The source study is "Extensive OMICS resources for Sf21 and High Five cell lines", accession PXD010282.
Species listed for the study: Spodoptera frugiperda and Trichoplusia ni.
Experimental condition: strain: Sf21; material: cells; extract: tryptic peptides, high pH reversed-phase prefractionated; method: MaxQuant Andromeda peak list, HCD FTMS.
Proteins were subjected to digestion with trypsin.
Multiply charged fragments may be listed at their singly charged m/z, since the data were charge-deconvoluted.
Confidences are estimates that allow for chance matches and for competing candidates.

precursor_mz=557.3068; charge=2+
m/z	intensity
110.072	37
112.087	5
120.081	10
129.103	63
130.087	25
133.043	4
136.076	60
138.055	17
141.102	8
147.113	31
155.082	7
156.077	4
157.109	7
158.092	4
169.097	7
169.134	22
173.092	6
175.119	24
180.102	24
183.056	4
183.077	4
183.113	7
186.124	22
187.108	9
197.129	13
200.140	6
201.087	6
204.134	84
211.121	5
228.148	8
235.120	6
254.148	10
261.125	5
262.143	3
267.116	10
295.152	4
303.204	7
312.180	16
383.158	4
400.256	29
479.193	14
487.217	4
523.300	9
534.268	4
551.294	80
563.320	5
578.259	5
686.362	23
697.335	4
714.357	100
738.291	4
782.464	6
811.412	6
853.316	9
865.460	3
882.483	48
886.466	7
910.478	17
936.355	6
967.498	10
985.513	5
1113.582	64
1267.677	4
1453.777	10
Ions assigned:
y1	147.113
y2	204.134
y3	303.204
y4	400.256
y5	563.320
y8	886.466
b2	228.148
b5	551.294
b6	714.357
b7	811.412
b8	910.478
b9	967.498
y1-H2O	129.103
y1-NH3	130.087
y2-H2O	186.124
y2-NH3	187.108
b2-NH3	211.121
b5-NH3	534.268
b6-NH3	697.335
a5	523.300
a6	686.362
a8	882.483
internal-AP-CO	141.102
internal-AP	169.097
internal-PV-CO	169.134
internal-PV	197.129
internal-PVG	254.148
internal-YP	261.125
internal-PPEY	487.217
imm(R-NH3)	112.087
imm(Y)	136.076
Suggested sequence: RAPPEYPVGK
Estimated probability: 99%
Monoisotopic mass: 1112.5978 Da | Matched intensity: 68% | Bond coverage: 6 of 9 | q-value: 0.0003 | Taxon: Spodoptera frugiperda | Stretches of unproven order: R1-A2, P3-E5